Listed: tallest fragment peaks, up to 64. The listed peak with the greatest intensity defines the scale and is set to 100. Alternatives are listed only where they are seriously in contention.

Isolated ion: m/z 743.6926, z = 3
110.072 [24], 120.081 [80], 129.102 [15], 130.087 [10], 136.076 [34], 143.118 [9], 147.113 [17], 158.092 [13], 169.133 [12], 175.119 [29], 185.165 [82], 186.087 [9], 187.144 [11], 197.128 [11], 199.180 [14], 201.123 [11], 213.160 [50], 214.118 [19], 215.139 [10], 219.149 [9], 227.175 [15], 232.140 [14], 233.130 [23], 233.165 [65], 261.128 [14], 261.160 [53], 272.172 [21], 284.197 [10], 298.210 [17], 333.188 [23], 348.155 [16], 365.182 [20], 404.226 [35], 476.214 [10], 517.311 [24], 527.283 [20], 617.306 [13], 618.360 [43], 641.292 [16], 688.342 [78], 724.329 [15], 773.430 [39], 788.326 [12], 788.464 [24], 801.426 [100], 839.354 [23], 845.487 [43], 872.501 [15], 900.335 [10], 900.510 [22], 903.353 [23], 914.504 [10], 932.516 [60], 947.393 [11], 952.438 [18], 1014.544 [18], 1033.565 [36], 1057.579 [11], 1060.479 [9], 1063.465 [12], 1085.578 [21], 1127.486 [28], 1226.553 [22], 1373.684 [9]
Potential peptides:
* YRPAEAIVNAQIDM[Oxidation]FEW[Dioxidation]K - high
Molecular formula: C100H149N25O31S
Calculated mass: 2228.0572 Da
Precursor mass error: -0.6 ppm
Cleavages seen: 10 of 17
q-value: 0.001
Observed mass: 2228.056 Da
Order not fixed by the main ion series: Y1-E5, V8-N9, Q11-I12, F15-E16
Assignments: 801.43 is b(7); 120.08 is immonium F; 688.34 is b(6); 773.43 is a(7); 136.08 is immonium Y; 1127.49 is y(8)-NH3; 903.35 is y(6); 839.35 is y(6)-CH4SO; 1085.58 is b(10); 365.18 is y(2); 952.44 is y(7)-CH4SO; 1014.54 is b(9); 147.11 is y(1); 348.16 is y(2)-NH3; 641.29 is y(4); 724.33 is y(5)-CH4SO; 129.10 is y(1)-H2O; 617.31 is b(5); 788.33 is y(5); 1057.58 is a(10); 476.21 is y(3)-H2O; 284.20 is int. AIV; 130.09 is y(1)-NH3

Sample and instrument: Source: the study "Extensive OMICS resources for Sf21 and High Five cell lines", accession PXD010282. The study's record names Spodoptera frugiperda and Trichoplusia ni. Sample conditions: strain: Sf21; material: cells; extract: tryptic peptides, high pH reversed-phase prefractionated; method: MaxQuant Andromeda peak list, HCD FTMS. Proteolysis was carried out with trypsin. The software merged each recognised isotope cluster into one peak at charge 1.